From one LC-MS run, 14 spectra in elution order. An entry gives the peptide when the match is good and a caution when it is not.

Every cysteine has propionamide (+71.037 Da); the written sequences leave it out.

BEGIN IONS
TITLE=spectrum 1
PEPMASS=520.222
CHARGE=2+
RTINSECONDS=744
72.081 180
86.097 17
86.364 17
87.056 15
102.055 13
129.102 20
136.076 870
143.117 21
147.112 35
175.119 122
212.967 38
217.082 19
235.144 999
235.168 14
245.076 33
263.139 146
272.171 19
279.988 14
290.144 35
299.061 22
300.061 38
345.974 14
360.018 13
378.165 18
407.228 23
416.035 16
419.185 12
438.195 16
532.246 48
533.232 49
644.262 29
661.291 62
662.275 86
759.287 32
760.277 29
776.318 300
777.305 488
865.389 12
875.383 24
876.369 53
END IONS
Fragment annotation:
ion	m/z
y1	175.119
y2	290.144
y3	419.185
y4	533.232
y5	662.275
y6	777.305
y7	876.369
b2	263.139
b3	378.165
y5-H2O	644.262
y6-H2O	759.287
y6-NH3	760.277
a2	235.144
DE-CO internal	217.082
DE internal	245.076
immonium V	72.081
immonium N	87.056
immonium E	102.055
immonium Y	136.076
Proposed sequence: YVDENQ(+0.98)DR (fair, 80%); YVDEN(+0.98)QDR (speculative, 15%)
Too few site-determining ions to place the modification firmly.
Protein: Cytosolic non-specific dipeptidase (CNDP2, Q3ZC84)

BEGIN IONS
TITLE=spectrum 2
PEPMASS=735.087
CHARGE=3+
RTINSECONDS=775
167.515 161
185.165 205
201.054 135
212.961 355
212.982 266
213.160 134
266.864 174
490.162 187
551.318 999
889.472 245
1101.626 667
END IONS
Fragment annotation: none
Proposed sequence: no peptide assigned

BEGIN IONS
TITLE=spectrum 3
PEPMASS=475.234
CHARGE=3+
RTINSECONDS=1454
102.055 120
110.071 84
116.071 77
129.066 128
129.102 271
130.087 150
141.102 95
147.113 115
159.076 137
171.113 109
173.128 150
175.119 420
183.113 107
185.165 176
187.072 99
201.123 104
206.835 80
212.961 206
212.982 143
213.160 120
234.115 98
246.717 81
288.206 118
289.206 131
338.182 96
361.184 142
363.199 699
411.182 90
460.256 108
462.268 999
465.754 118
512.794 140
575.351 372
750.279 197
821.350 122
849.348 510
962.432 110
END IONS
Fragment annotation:
ion	m/z
y1	175.119
y3	363.199
y4	462.268
y5	575.351
b8	750.279
b9	849.348
b10	962.432
a9	821.350
VI-CO internal	185.165
VI internal	213.160
immonium H	110.071
Proposed sequence: GN(+0.98)GPHDNGVIVSTR (tentative, 60%); GNGPHDN(+0.98)GVIVSTR (speculative, 25%)
Too few site-determining ions to place the modification firmly.
Protein: Plexin-B2 (PLXNB2, G3X755)

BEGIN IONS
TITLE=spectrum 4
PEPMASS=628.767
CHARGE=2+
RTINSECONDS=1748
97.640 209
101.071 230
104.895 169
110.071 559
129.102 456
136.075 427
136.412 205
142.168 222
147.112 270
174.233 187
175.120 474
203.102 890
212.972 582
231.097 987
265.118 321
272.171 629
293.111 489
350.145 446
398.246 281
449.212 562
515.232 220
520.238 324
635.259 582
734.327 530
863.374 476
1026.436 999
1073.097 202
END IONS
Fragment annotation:
ion	m/z
y1	175.120
y4	520.238
y5	635.259
y6	734.327
y7	863.374
y8	1026.436
b2	231.097
a2	203.102
EY-CO internal	265.118
EY internal	293.111
immonium Y	136.075
Proposed sequence: TEYEVDSE(+14.02)DR (fair, 80%); TEYEVDSED(+14.02)R (speculative, 10%)
Too few site-determining ions to place the modification firmly.
Protein: Basigin (BSG, A0AAA9SSZ2)

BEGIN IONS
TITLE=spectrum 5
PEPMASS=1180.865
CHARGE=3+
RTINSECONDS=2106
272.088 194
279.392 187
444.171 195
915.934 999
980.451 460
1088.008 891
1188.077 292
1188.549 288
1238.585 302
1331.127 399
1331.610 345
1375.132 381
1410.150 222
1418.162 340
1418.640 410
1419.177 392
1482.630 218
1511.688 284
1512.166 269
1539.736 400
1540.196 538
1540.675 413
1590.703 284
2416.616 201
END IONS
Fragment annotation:
ion	m/z
y16(2+)	915.934
y17(2+)	980.451
y19(2+)	1088.008
y21(2+)	1188.077
y22(2+)	1238.585
y24(2+)	1331.610
y25(2+)	1375.132
y26(2+)	1418.640
y28(2+)	1511.688
y29(2+)	1540.196
y30(2+)	1590.703
y26-NH3(2+)	1410.150
b3-H2O	272.088
b5-H2O	444.171
Proposed sequence: SDSATGGESSGQ(+0.98)TTVSQEPSGCSNQRPTEDLTVR (good, 85%)
Calculated mass: 3539.5554 Da
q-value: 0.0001
Protein: UBX domain-containing protein 4 (UBXN4, Q3ZBU9)

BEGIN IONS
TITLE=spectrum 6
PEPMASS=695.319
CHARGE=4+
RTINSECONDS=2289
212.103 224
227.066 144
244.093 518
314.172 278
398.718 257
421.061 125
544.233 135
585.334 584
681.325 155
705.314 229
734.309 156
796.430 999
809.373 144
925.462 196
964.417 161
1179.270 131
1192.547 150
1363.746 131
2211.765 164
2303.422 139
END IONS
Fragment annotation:
ion	m/z
y5	585.334
y7	796.430
y7(2+)	398.718
b2	244.093
b2-NH3	227.066
PN internal	212.103
EAL internal	314.172
Proposed sequence: DQPPPSSSQQQSEAQGAEEPNPEALR picked at isotope +1 (tentative, 50%)

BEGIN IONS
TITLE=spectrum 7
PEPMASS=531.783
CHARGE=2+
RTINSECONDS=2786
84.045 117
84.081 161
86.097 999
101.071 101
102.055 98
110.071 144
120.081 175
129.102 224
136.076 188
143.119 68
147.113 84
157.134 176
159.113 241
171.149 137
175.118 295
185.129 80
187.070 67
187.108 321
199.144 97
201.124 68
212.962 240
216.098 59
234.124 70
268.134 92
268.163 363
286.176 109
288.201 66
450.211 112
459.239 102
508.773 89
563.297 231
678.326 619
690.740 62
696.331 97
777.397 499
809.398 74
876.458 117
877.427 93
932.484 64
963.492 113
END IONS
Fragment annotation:
ion	m/z
y1	175.118
y3	450.211
y4	563.297
y5	678.326
y6	777.397
y7	876.458
y8	963.492
b2	187.108
b3	286.176
b3-H2O	268.163
a2	159.113
VV-CO internal	171.149
VV internal	199.144
immonium L/I	86.097
Proposed sequence: VSVVDLTCR (firm, 99%)
Calculated mass: 1061.5539 Da
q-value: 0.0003

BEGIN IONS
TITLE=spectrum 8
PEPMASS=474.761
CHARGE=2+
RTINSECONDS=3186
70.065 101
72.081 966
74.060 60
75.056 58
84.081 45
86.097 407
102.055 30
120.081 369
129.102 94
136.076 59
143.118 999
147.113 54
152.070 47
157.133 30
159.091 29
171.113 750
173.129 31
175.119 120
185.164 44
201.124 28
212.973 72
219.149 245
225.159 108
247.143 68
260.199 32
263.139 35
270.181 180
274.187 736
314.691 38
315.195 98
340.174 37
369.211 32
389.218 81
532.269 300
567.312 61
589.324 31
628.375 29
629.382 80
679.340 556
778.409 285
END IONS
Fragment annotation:
ion	m/z
y1	175.119
y2	274.187
y3	389.218
y4	532.269
y5	679.340
y5(2+)	340.174
y6	778.409
b2	171.113
b3	270.181
a2	143.118
VF-CO internal	219.149
VF internal	247.143
immonium V	72.081
immonium L/I	86.097
immonium F	120.081
Proposed sequence: GIVFE(+14.02)DVR (good, 90%)
Calculated mass: 947.5076 Da
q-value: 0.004
Protein: Medium-chain specific acyl-CoA dehydrogenase, mitochondrial (ACADM, Q3SZB4)

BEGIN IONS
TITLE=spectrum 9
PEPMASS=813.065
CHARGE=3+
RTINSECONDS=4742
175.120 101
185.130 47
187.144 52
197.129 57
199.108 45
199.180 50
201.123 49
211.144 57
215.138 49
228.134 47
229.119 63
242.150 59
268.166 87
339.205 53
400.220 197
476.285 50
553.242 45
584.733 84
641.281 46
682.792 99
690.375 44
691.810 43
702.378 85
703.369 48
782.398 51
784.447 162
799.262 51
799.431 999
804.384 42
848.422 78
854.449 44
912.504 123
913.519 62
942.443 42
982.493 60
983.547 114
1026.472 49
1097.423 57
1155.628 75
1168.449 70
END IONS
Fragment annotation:
ion	m/z
y1	175.120
y4	476.285
y6	702.378
y7	799.431
y7(2+)	400.220
y8	912.504
y9	983.547
y11	1155.628
b10	1097.423
b11	1168.449
y7-NH3	782.398
AL internal	185.130
LT-CO internal	187.144
LT-H2O internal	197.129
SL internal	201.123
LP internal	211.144
LT internal	215.138
Proposed sequence: ASCSDSEFAQALTAALPPESLTR picked at isotope +1 (good, 90%)
Calculated mass: 2435.1639 Da
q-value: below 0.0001
Protein: MICOS complex subunit MIC60 (IMMT, F1MXX0)

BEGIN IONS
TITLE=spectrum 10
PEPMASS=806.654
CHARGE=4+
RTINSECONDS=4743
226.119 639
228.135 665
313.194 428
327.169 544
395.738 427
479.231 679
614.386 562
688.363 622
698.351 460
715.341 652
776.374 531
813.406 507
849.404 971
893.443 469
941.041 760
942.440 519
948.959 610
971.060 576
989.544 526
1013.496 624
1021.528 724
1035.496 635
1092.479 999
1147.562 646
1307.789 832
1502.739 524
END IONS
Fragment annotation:
ion	m/z
y8	1013.496
y16(2+)	948.959
y20(2+)	1147.562
y27(2+)	1502.739
b7	715.341
y7-NH3	849.404
b3-CH4SO	226.119
Proposed sequence: AM(+15.99)ASPLQITPQTATVAFDNVHFEYIEGQK picked at isotope +1 (tentative, 55%)

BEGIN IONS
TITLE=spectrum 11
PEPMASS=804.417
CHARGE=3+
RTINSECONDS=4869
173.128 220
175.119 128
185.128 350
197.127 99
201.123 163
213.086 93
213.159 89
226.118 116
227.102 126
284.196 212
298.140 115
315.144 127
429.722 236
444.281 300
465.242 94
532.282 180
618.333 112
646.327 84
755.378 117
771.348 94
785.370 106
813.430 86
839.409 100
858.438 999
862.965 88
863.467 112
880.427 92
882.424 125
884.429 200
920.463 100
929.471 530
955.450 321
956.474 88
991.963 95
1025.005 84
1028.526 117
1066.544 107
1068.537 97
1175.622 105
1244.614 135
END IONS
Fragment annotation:
ion	m/z
y4	444.281
y5	618.333
y7	858.438
y7(2+)	429.722
y8	929.471
y8(2+)	465.242
y9	1028.526
y11	1244.614
b2	185.128
b3	284.196
b11	1068.537
TV-CO internal	173.128
TV internal	201.123
IV internal	213.159
Proposed sequence: AIVAGDEVAEIVDTVAPE(+14.02)CPSLK (tentative, 40%)

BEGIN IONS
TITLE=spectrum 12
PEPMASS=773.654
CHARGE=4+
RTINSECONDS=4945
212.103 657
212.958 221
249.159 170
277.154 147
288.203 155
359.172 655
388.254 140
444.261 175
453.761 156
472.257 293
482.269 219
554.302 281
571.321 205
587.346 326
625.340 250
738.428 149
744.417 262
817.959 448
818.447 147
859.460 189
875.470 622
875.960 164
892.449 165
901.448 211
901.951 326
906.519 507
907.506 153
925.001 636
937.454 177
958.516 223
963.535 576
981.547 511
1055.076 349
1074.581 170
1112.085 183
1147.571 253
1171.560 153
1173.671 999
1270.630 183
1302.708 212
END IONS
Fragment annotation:
ion	m/z
y3	388.254
y9	1074.581
y16(2+)	901.448
b8	859.460
b9	958.516
y16-H2O(2+)	892.449
y16(2+) M+1	901.951
Proposed sequence: TAELSPFIVFIAPTDQGTQTDTLQQLQK picked at isotope +1 (tentative, 50%); TAELSPFIVFIAPTDQGTQ(+0.98)TDTLQQLQK (speculative, 5%)

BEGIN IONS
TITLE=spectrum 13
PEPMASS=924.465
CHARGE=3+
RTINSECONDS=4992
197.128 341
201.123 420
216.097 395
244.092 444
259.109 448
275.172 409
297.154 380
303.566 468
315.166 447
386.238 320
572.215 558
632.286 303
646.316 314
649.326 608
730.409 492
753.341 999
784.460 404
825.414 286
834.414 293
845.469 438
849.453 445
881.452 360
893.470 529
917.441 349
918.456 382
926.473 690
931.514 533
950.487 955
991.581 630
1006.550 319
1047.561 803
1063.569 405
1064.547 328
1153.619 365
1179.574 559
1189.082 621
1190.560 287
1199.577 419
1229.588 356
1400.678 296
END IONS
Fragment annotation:
ion	m/z
y3	275.172
y7	730.409
y8	893.470
y9	1006.550
y10	1153.619
y22(2+)	1179.574
b2	201.123
b3	315.166
b13(2+)	632.286
b15(2+)	753.341
b22(2+)	1199.577
b3-H2O	297.154
b22-H2O(2+)	1190.560
precursor-H2O(3+)	918.456
Proposed sequence: VTNVGDGTTHSTALELFLYLNEVAGK, carrying a sodium ion in place of a proton (+21.982 Da) at an undetermined site (tentative, 40%)

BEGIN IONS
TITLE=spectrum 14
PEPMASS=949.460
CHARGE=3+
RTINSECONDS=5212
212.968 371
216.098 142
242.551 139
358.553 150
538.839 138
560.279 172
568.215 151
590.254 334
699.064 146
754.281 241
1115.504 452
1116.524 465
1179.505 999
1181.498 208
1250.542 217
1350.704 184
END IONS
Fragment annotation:
ion	m/z
y4	568.215
y6	754.281
y11	1179.505
y11(2+)	590.254
y12	1250.542
y11-CH4SO	1115.504
GGT internal	216.098
Proposed sequence: YAETLFDILVAGGMLAPGGTLADDMM(+15.99)R picked at isotope +2 (speculative, 30%); YAETLFDILVAGGMLAPGGTLADDM(+15.99)MR picked at isotope +2 (speculative, 25%)
Too few site-determining ions to place the modification firmly.

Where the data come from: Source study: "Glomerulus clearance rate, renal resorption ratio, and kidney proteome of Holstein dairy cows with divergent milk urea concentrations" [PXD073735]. The sample material stems from Bos taurus. The sample: strain: German Holstein; material: kidney cortex and medulla; medium: total mixed ration, 15% crude protein. Protein digestion was performed with trypsin. Analysis was carried out on Q Exactive HF.